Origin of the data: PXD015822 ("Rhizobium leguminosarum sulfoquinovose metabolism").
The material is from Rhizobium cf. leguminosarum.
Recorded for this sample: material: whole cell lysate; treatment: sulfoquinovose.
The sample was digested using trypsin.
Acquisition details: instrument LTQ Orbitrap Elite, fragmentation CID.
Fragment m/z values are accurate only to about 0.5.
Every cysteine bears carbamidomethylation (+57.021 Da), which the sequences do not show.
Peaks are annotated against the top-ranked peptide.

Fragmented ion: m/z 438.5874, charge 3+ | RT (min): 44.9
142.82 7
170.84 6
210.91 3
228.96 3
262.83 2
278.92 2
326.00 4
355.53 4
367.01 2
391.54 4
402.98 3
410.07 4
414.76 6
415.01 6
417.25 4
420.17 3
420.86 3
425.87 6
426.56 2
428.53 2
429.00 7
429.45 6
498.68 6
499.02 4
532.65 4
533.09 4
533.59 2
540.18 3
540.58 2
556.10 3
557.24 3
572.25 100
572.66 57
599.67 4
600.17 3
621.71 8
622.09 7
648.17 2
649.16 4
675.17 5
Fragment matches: 557.24 = y5, 572.25 = y10^2
Putative peptide: AVM[+15.9949]DVPKPVTLK [good, 90%]
Mods: oxidation on M3
Molecular formula: C59H104N14O17S
Theoretical neutral mass: 1312.7425 Da
Explained intensity: 34%
Precursor neutral mass: 1312.740 Da